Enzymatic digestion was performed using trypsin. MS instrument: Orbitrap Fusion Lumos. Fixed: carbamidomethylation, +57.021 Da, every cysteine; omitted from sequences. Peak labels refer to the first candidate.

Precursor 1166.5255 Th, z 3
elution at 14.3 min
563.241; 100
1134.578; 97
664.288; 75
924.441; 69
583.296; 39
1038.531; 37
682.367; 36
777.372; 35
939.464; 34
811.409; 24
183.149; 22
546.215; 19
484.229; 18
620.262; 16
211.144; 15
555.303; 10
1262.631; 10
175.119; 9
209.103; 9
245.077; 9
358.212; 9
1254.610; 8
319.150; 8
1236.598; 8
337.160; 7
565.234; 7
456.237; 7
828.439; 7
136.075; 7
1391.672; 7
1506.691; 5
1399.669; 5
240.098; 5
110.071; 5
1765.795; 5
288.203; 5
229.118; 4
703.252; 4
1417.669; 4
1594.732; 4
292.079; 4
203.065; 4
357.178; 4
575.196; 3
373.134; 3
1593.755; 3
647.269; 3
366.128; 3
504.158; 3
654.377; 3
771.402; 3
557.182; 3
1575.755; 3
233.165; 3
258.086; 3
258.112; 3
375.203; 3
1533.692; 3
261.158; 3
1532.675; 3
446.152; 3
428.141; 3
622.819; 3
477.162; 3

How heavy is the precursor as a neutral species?
The neutral mass is 3496.555 Da, from (m/z − 1.00728) × 3.

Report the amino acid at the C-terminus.
Arginine, written R.

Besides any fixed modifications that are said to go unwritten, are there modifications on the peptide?
No, there is none to report.

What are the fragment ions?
[(175.119, "y1"), (563.241, "y4"), (664.288, "y5"), (777.372, "y6"), (924.441, "y7"), (1134.578, "y9"), (1262.631, "y10"), (1391.672, "y11"), (1506.691, "y12"), (1593.755, "y13"), (1765.795, "y15"), (209.103, "b2"), (337.160, "b3"), (484.229, "b4"), (583.296, "b5"), (682.367, "b6"), (811.409, "b7"), (939.464, "b8"), (1038.531, "b9"), (1254.610, "b11"), (1417.669, "b12"), (1532.675, "b13"), (546.215, "y4-NH3"), (647.269, "y5-NH3"), (622.819, "y10-H2O++"), (319.150, "b3-H2O"), (1236.598, "b11-H2O"), (1399.669, "b12-H2O"), (456.237, "a4"), (555.303, "a5"), (183.149, "int PI-CO"), (203.065, "int DS"), (211.144, "int PI"), (229.118, "int VE"), (233.165, "int IF-CO"), (245.077, "int DE"), (261.158, "int IF"), (292.079, "int CM"), (357.178, "int VEQ"), (358.212, "int PIF"), (366.128, "int SYD"), (373.134, "int DEQ"), (375.203, "int QFV"), (110.071, "H immonium"), (136.075, "Y immonium")]

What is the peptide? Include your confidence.
HAQFVVEQVESYDEAGDSDEQPIFLTPCMR (prob. 99%)

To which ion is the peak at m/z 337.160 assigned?
You are looking at b3 at m/z 337.160, which corresponds to the first 3 residues (HAQ), charge 1+.

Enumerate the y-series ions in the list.
y1, y4, y5, y6, y7, y9, y10, y11, y12, y13 and y15.

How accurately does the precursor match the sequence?
m/z (calc) = 1166.5257; error = -0.1 ppm.

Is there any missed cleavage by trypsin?
The peptide contains none.